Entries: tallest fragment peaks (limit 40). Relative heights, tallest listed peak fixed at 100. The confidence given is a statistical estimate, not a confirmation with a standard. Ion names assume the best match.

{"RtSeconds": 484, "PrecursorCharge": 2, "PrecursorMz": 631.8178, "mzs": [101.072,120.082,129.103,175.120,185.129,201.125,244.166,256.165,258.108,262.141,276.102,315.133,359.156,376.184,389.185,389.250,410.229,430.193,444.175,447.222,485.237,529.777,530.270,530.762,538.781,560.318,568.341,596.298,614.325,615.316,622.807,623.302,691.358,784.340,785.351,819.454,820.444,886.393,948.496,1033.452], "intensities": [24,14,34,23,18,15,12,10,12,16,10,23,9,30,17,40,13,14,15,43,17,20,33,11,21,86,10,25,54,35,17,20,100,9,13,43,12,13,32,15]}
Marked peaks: y1 +R (175.120); y6 (560.318); y7 +M (691.358); y8 +K (819.454); y8^2 (410.229); y9 +E (948.496); y10^2 +Q (538.781); y11^2 +D (596.298); b3 +ADQ (315.133); b4 +E (444.175); y10-H2O^2 (529.777); y10-NH3^2 (530.270); precursor-H2O^2 (622.807); precursor-NH3^2 (623.302); int AL (185.129); int LS (201.125); int QE (258.108); int EKM (389.185); imm(Q) (101.072)
Leading candidate: ADQEKMGGALSR 0.99
Chemical formula: C50H87N17O19S
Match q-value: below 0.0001
Taxon: Acididesulfobacillus acetoxydans
Precursor neutral mass: 1261.621 Da

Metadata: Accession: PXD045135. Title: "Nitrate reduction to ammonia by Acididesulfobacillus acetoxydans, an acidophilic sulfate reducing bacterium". The sample was prepared from Acididesulfobacillus acetoxydans. Sample conditions: strain: DSM 29876; material: cells; medium: anoxic basal medium with glycerol and yeast extract; time: mid-exponential phase; treatment: nitrate as electron acceptor (20 mM nitrate). The digestion used trypsin. Acquisition details: instrument Orbitrap Exploris 480, fragmentation HCD.